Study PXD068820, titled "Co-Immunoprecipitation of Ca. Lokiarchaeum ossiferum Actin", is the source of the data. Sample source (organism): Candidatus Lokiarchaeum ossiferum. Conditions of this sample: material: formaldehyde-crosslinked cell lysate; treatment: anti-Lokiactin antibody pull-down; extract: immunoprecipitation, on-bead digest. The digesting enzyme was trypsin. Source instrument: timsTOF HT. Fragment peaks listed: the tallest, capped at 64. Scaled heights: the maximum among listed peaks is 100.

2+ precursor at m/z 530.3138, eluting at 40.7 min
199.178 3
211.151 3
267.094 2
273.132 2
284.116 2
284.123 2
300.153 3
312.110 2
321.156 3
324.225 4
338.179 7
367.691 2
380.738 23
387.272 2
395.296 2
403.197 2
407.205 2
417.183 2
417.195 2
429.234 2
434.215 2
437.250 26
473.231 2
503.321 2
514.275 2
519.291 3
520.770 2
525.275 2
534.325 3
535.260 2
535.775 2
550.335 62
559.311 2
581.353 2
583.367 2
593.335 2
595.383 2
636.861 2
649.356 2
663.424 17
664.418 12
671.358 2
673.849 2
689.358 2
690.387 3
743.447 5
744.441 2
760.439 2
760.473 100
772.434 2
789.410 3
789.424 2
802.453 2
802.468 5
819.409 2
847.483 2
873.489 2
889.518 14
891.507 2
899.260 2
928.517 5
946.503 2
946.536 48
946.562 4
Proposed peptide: IGEPIIVYR
Reliability: 99%
Modifications: none | Formula: C50H82N12O13 | Monoisotopic mass: 1058.6124 Da | Intensity explained: 73% | From protein: Elongation factor 2 (NEF87_001175, A0ABY6HN09) | Residues: 472-480 | Organism: Candidatus Lokiarchaeum
Peak annotations:
199.178 3 unassigned
211.151 3 unassigned
267.094 2 unassigned
273.132 2 unassigned
284.116 2 unassigned
284.123 2 internal-GEP
300.153 3 b3
312.110 2 unassigned
321.156 3 y2-NH3
324.225 4 internal-PII
338.179 7 y2
367.691 2 unassigned
380.738 23 y6(2+)
387.272 2 unassigned
395.296 2 unassigned
403.197 2 unassigned
407.205 2 unassigned
417.183 2 unassigned
417.195 2 unassigned
429.234 2 unassigned
434.215 2 unassigned
437.250 26 y3
473.231 2 unassigned
503.321 2 unassigned
514.275 2 unassigned
519.291 3 unassigned
520.770 2 unassigned
525.275 2 unassigned
534.325 3 unassigned
535.260 2 unassigned
535.775 2 unassigned
550.335 62 y4
559.311 2 unassigned
581.353 2 unassigned
583.367 2 unassigned
593.335 2 unassigned
595.383 2 unassigned
636.861 2 unassigned
649.356 2 unassigned
663.424 17 y5
664.418 12 unassigned
671.358 2 unassigned
673.849 2 unassigned
689.358 2 unassigned
690.387 3 unassigned
743.447 5 y6-NH3
744.441 2 unassigned
760.439 2 unassigned
760.473 100 y6
772.434 2 unassigned
789.410 3 unassigned
789.424 2 unassigned
802.453 2 unassigned
802.468 5 unassigned
819.409 2 unassigned
847.483 2 unassigned
873.489 2 unassigned
889.518 14 y7
891.507 2 unassigned
899.260 2 unassigned
928.517 5 y8-H2O
946.503 2 unassigned
946.536 48 y8
946.562 4 unassigned